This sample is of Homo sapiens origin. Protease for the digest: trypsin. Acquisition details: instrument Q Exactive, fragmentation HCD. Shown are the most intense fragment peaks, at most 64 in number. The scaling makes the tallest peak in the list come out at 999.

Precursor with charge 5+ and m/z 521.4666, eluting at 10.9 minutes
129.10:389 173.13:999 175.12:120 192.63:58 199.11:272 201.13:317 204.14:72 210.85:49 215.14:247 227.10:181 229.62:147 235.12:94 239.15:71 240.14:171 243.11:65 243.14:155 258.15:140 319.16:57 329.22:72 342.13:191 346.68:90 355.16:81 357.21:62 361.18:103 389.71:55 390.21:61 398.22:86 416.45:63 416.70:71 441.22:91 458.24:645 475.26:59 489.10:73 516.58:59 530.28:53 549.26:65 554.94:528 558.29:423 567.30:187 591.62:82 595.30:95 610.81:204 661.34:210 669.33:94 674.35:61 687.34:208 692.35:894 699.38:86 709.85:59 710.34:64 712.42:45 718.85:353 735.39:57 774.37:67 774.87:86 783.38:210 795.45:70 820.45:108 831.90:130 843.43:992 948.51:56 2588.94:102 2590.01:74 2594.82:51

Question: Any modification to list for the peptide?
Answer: Modifications to report: none.

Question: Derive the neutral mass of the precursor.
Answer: Applying (m/z − 1.00728) × 5 yields 2602.297 Da.

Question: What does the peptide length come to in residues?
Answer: The peptide is 23 residues long.

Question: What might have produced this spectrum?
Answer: {"LEKVNQTQPEDTSGQQKPHPGER": "99%"}

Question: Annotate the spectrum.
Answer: 175.12 = y1; 199.11 = internal PE-CO; 215.14 = a2; 227.10 = internal PE; 229.62 = y4 2+; 235.12 = internal PH; 240.14 = internal EK-H2O; 243.11 = internal NQ; 243.14 = b2; 258.15 = internal EK; 342.13 = internal PED; 346.68 = y6 2+; 355.16 = internal QPE; 357.21 = internal EKV; 361.18 = y3; 398.22 = b7-H2O 2+; 458.24 = y4; 554.94 = y15 3+; 558.29 = y10-H2O 2+; 567.30 = y10 2+; 595.30 = y5; 610.81 = y11 2+; 661.34 = y12 2+; 692.35 = y6; 709.85 = y13-H2O 2+; 710.34 = y13-NH3 2+; 718.85 = y13 2+; 774.37 = y14-H2O 2+; 774.87 = y14-NH3 2+; 783.38 = y14 2+; 795.45 = b7-H2O; 820.45 = y7; 831.90 = y15 2+; 948.51 = y8

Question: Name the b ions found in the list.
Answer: b2.

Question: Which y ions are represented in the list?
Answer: y1, y3, y4, y5, y6, y7, y8, y10, y11, y12, y13, y14 and y15.

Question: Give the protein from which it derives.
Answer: Protein SLX4IP (SLX4IP, Q5VYV7), residues 240 to 262.

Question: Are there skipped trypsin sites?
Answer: 1 (after K3).